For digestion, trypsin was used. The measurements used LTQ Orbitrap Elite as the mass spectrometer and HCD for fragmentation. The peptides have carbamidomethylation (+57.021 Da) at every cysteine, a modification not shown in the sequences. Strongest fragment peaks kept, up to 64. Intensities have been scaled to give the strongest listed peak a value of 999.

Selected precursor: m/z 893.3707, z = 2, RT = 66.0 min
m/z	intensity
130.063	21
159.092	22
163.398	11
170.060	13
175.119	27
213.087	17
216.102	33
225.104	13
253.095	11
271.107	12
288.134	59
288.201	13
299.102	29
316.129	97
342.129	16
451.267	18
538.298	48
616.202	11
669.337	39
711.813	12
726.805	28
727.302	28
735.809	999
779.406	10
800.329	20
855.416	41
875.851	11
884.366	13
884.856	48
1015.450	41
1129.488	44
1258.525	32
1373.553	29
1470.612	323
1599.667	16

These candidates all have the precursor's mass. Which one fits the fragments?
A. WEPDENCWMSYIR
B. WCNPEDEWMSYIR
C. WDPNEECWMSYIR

Result: A, WEPDENCWMSYIR. Looking at matched b and y ions, we get 15 for A, 8 for B and 9 for C.

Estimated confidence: 0.99
Fragment ions:
159.09: Imm-W
175.12: y1
213.09: int(PD)
288.13: a2
288.20: y2
316.13: b2
342.13: int(EPD)
451.27: y3
538.30: y4
616.20: int(PDENC)
669.34: y5
726.81: y11-H2O^2
727.30: y11-NH3^2
735.81: y11^2
800.33: y12^2
855.42: y6
884.37: parent-H2O^2
884.86: parent-NH3^2
1015.45: y7
1129.49: y8
1258.53: y9
1373.55: y10
1470.61: y11
1599.67: y12